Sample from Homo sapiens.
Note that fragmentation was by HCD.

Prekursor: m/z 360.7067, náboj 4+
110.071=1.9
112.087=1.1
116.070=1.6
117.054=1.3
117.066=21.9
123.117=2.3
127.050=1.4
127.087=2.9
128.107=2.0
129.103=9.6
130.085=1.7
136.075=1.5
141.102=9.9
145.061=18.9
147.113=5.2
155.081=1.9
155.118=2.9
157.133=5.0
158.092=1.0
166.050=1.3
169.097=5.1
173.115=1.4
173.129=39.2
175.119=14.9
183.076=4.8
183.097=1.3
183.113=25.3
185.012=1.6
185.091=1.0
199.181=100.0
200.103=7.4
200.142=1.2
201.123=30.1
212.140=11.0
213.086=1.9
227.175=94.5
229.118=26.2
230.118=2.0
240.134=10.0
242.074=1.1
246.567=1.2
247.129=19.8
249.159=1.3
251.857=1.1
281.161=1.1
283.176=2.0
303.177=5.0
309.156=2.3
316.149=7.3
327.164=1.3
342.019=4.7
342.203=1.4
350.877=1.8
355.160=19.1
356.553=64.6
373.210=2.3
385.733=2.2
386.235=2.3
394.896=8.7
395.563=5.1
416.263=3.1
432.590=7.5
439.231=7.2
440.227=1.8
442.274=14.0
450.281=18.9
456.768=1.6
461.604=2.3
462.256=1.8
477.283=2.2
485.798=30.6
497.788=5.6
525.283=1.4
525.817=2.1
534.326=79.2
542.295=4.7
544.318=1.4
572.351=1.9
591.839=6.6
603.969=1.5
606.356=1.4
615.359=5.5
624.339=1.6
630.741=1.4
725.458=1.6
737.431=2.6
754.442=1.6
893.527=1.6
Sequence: GSLDPAKRAQLQR
How sure: 99%
Mods: none; Formula: C60H106N22O19; Precursor mass error: -1.9 ppm; Matched intensity: 40%; Source protein: DNA-binding protein SMUBP-2 (IGHMBP2, P38935); Residues: 959-971; Organism: Homo sapiens; Observed mass: 1438.798 Da; Order taken from the database: none
Fragment assignments: y9++ = 534.326, y9+++ = 356.553, y8++ = 485.798, a2 = 117.066, b4-H2O = 355.160, y7++ = 450.281, b2 = 145.061, y1 = 175.119, b3-H2O = 240.134, y10+++ = 394.896, y11+++ = 432.590, int SLD = 316.149, y10++ = 591.839, y5 = 615.359, y2 = 303.177, y3 = 416.263, y12+++ = 461.604, y6++ = 386.235, y8-NH3++ = 477.283, y9-NH3++ = 525.817, b12-H2O++ = 624.339, y4 = 544.318, b2-H2O = 127.050, immonium R-NH3 = 112.087, y1-NH3 = 158.092